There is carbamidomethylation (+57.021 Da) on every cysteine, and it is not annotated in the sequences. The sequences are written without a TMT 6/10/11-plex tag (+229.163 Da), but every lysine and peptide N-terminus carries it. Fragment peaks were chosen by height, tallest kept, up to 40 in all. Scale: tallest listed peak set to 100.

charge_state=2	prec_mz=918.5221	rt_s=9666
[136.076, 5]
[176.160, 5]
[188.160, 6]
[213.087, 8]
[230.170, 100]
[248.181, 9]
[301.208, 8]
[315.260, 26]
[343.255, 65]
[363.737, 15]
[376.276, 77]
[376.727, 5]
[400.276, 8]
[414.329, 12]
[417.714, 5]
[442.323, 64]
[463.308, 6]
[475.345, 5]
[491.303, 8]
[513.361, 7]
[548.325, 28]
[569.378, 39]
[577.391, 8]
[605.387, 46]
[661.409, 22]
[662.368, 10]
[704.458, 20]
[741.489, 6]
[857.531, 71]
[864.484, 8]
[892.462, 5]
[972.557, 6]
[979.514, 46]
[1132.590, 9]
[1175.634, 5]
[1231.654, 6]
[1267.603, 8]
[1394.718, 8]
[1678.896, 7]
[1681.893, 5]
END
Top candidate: LVYVCDPVLGDK
How sure: 99%
Formula: C78[13C]8H140N16[15N]2O23S | Matched intensity: 80% | Backbone bonds with an ion: 10 of 11 | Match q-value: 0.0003 | Source protein: Pyridoxal kinase (PDXK, O00764) | Residues: 108-119 | Measured neutral mass: 1835.030 Da | Stretches of unproven order: P7-V8
Assigned peaks: {"230.170": "whole tag", "376.276": "y1", "857.531": "y6", "343.255": "b1", "442.323": "b2", "979.514": "b6", "605.387": "b3", "548.325": "y3", "315.260": "a1", "661.409": "y4", "704.458": "b4", "414.329": "a2", "1132.590": "y8", "491.303": "y2", "213.087": "int DP", "577.391": "a3", "1394.718": "y10", "864.484": "b5", "972.557": "y7", "1231.654": "y9", "1175.634": "b8", "136.076": "imm. Y"}

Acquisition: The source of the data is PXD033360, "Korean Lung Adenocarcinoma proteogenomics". Sample organism: Homo sapiens. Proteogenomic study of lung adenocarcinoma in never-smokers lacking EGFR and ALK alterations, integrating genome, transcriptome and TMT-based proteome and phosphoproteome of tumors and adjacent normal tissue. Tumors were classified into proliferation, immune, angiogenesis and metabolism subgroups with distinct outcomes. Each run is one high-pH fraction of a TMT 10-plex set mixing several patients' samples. The digest was prepared with trypsin. The instrument in this experiment was Q Exactive; ions were fragmented by HCD.